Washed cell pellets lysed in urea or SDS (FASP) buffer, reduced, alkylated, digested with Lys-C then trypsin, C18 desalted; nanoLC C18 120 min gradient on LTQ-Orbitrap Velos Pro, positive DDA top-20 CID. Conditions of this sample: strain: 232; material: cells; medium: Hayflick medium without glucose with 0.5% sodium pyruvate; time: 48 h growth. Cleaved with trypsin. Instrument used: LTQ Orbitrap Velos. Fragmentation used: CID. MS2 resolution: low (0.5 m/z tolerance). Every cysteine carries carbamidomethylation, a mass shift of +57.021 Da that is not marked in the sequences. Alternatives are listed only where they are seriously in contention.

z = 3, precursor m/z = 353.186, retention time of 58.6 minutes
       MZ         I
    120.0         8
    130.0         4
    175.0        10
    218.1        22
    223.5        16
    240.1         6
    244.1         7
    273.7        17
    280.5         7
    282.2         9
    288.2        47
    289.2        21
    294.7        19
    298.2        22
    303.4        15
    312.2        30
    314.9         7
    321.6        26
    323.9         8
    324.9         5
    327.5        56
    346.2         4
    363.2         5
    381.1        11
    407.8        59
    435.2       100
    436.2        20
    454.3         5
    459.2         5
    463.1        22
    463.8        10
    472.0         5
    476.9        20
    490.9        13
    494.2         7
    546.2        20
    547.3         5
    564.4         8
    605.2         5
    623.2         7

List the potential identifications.
DQHLEFLR
Confidence: 99%

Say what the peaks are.
y1 (175.0); y2 (288.2); y3 (435.2); y3²⁺ (218.1); y4 (564.4); y6²⁺ (407.8); y7²⁺ (472.0); b2 (244.1); b3 (381.1); b4 (494.2); b5 (623.2); b5²⁺ (312.2); y4-H2O²⁺ (273.7); b3-H2O (363.2); b5-H2O (605.2); imm F (120.0); y3 13C (436.2)